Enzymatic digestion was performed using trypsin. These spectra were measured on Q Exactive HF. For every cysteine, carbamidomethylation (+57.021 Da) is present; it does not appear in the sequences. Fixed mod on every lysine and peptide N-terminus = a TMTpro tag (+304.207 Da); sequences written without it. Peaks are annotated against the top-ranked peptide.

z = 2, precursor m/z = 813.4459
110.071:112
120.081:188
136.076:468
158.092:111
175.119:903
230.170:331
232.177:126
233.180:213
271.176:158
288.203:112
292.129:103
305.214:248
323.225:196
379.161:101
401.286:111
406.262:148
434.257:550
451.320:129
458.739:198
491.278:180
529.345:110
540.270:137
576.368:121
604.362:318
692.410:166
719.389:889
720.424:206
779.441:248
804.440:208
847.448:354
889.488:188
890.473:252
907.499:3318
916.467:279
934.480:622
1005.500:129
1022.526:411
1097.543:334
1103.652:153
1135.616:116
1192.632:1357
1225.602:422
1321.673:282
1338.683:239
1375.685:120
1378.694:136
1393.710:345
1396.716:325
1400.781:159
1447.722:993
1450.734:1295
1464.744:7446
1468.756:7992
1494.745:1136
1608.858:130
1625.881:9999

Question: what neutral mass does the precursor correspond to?
With 1.00728 as the proton mass, (m/z − 1.00728) × 2 = 1624.877 Da.

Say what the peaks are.
175.119 is y1+ | 288.203 is y2+ | 401.286 is y3+ | 529.345 is y4+ | 692.410 is y5+ | 779.441 is y6+ | 907.499 is y7+ | 1022.526 is y8+ | 1135.616 is y9+ | 1192.632 is y10+ | 434.257 is b1+ | 491.278 is b2+ | 604.362 is b3+ | 719.389 is b4+ | 847.448 is b5+ | 934.480 is b6+ | 1097.543 is b7+ | 1225.602 is b8+ | 1338.683 is b9+ | 158.092 is y1-NH3+ | 271.176 is y2-NH3+ | 889.488 is y7-H2O+ | 890.473 is y7-NH3+ | 1005.500 is y8-NH3+ | 916.467 is b6-H2O+ | 406.262 is a1+ | 576.368 is a3+ | 804.440 is prec-H2O++ | 1625.881 is prec+ | 379.161 is internal-QSY | 136.076 is imm Y | 305.214 is whole tag

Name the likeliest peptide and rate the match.
1) EGIDQSYQLLR - near certain, 99%

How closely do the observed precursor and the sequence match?
Computed m/z 813.4445, giving +1.7 ppm error.

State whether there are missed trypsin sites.
Missed sites: 0.

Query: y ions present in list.
y1, y2, y3, y4, y5, y6, y7, y8, y9 and y10.